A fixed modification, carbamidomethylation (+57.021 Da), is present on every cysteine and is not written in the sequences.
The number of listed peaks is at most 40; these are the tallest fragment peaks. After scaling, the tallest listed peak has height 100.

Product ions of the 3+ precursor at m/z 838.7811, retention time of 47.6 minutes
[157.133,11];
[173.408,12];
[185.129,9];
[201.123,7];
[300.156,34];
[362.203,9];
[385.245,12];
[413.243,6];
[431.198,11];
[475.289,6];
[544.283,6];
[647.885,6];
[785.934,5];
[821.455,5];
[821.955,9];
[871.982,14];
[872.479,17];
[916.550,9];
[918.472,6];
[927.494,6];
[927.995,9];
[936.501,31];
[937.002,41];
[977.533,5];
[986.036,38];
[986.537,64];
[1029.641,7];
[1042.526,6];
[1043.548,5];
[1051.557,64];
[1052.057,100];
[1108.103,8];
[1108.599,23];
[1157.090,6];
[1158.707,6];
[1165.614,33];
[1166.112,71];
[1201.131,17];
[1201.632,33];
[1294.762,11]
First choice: IADIMVETAFEHQITQIVIGASK (prob. 99%)
Modifications: none
Molecular formula: C112H184N28O35S
Calculated monoisotopic mass: 2513.3200 Da
Order not fixed by the main ion series: F10-E11, H12-Q13, T15-V18, G20-K23
Peak assignments:
[157.133,11] (a2);
[173.408,12] (none);
[185.129,9] (b2);
[201.123,7] (none);
[300.156,34] (b3);
[362.203,9] (y4);
[385.245,12] (a4);
[413.243,6] (b4);
[431.198,11] (int(ADIM));
[475.289,6] (y5);
[544.283,6] (b5);
[647.885,6] (y12 2+);
[785.934,5] (y14 2+);
[821.455,5] (y15 2+);
[821.955,9] (y15 2+ 13C);
[871.982,14] (y16 2+);
[872.479,17] (y16 2+ 13C);
[916.550,9] (y9);
[918.472,6] (none);
[927.494,6] (y17-H2O 2+);
[927.995,9] (y17-NH3 2+);
[936.501,31] (y17 2+);
[937.002,41] (y17 2+ 13C);
[977.533,5] (y18-NH3 2+);
[986.036,38] (y18 2+);
[986.537,64] (y18 2+ 13C);
[1029.641,7] (y10);
[1042.526,6] (none);
[1043.548,5] (none);
[1051.557,64] (y19 2+);
[1052.057,100] (y19 2+ 13C);
[1108.103,8] (y20 2+);
[1108.599,23] (none);
[1157.090,6] (y21-NH3 2+);
[1158.707,6] (none);
[1165.614,33] (y21 2+);
[1166.112,71] (y21 2+ 13C);
[1201.131,17] (y22 2+);
[1201.632,33] (y22 2+ 13C);
[1294.762,11] (y12)

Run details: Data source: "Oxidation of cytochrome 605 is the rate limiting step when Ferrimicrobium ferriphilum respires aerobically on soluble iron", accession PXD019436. Species of origin: Ferrimicrobium acidiphilum DSM 19497. Sample details: strain: DSM 19497; material: cells. The enzyme used for digestion was trypsin. Fragmentation: HCD; instrument: Orbitrap Fusion.